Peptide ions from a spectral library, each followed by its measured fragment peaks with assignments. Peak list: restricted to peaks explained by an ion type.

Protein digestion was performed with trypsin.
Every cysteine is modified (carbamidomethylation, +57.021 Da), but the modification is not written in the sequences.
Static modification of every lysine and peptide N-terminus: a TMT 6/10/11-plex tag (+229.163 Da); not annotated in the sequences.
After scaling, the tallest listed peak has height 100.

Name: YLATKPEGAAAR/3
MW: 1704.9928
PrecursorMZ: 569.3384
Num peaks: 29
112.087 7 imm R-17
136.076 11 imm Y
158.092 15 y1-17
175.119 44 y1
229.129 7 y2-17
230.170 100 intact tag
284.124 6 int. PEG
300.166 4 y3-17
355.161 5 int. PEGA
365.239 16 a1
393.233 32 b1
445.251 31 y5
478.321 4 a2
506.317 20 b2
514.806 6 y8^2
518.334 36 b5^2
565.329 9 y9^2
577.354 16 b3
584.359 6 int. KPE
600.848 16 y10^2
631.381 11 b7^2
654.320 5 y7-17
657.390 19 y11^2
659.892 17 b8^2
671.347 37 y7
678.403 8 b4
695.412 27 b9^2
730.929 16 b10^2
1129.652 4 y9
Confidence: high, 99%

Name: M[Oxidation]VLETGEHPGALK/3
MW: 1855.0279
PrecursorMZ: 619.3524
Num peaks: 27
110.072 100 imm H
226.119 13 int. PGA
230.170 66 intact tag
324.130 2 int. GEH
357.739 14 y5^2
358.266 9 y1-18
376.276 66 y1
377.206 4 b1
412.275 8 b2-64
426.268 2 y6^2
476.274 5 b2
489.360 17 y2
525.359 7 b3-64
560.396 14 y3
571.790 2 b8^2
598.017 10 parent-64^3
617.418 39 y4
654.403 13 b4-64
714.471 72 y5
718.398 5 b4
755.450 7 b5-64
812.470 14 b6-64
876.469 4 b6
941.513 36 b7-64
977.515 3 a7
1005.511 9 b7
1078.576 3 b8-64
Confidence: high, 99%

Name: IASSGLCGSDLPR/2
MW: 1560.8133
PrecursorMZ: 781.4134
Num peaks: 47
112.087 5 imm R-17
133.043 9 imm C(cam)
157.108 2 y1-18
158.092 9 y1-17
175.119 37 y1
218.059 2 int. CG
230.170 100 intact tag
254.161 2 y2-18
255.145 30 y2-17
272.171 29 y2
305.091 2 int. CGS
315.259 39 a1
343.254 43 b1
367.245 2 y3-18
368.229 5 y3-17
385.255 83 y3
386.295 4 a2
414.291 24 b2
420.117 8 int. CGSD
473.328 3 a3
482.272 2 y4-18
483.256 2 y4-17
483.313 2 b3-18
500.280 2 y4
501.323 11 b3
560.361 2 a4
570.345 3 b4-18
588.355 8 b4
627.365 2 b5-18
644.335 5 y6
645.377 20 b5
730.466 7 a6
758.460 22 b6
772.406 5 parent-18^2
772.909 6 parent-18^2 13C
804.363 5 y7
890.494 2 a7
917.449 2 y8
918.491 7 b7
974.472 6 y9
1061.501 7 y10
1148.534 11 y11
1159.562 3 b10-18
1177.570 35 b10
1201.557 2 y12-18
1219.571 28 y12
1290.647 4 b11
Confidence: high, 99%